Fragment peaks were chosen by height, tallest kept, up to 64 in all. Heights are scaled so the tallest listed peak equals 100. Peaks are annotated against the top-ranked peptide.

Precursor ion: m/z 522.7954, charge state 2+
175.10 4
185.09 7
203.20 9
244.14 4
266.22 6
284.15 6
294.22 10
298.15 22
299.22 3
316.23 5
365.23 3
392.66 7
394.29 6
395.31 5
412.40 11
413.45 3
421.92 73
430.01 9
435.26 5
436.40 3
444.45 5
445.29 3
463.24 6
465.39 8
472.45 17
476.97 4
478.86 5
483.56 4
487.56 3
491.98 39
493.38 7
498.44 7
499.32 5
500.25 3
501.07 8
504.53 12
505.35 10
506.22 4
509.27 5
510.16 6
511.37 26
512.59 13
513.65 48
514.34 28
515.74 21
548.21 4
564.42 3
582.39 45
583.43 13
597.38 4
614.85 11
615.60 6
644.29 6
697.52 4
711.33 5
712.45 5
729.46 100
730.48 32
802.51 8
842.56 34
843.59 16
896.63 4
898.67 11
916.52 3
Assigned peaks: y2 = 284.15, y3 = 412.40, y4 = 511.37, y5 = 582.39, y6 = 729.46, y6++ = 365.23, y7 = 842.56, y7++ = 421.92, y8++ = 472.45, b2 = 203.20, b3 = 316.23, b4 = 463.24, b8 = 898.67, y2-H2O = 266.22, y3-H2O = 394.29, y4-H2O = 493.38, y5-H2O = 564.42, y6-NH3 = 712.45, b2-H2O = 185.09, b3-H2O = 298.15, a2 = 175.10, precursor-H2O++ = 513.65, y3 isotope = 413.45, y5 isotope = 583.43, y6 isotope = 730.48, y7 isotope = 843.59
Best candidate: TTIFAVQHK - confident, 99%
Modified residues: none
Molecular formula: C48H77N13O13
Matched intensity: 64%
Bonds covered: 8 of 8
Protein match: ATP-dependent protease subunit ClpQ (clpQ, P39070)
Residues: 7-15
Taxon: Bacillus subtilis
Observed mass: 1043.576 Da

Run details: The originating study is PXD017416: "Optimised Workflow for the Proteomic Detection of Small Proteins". Derived from Bacillus subtilis subsp. subtilis str. 168. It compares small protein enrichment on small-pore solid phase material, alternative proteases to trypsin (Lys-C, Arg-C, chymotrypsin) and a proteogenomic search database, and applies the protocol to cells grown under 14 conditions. Experimental condition: strain: 168 trp+; material: cells (intracellular proteins); extract: Lys-C digest; method: LTQ Orbitrap Elite, CID. Peptides were generated by digestion with trypsin. For these spectra the fragmentation method was CID. MS2 resolution: low (0.5 m/z tolerance).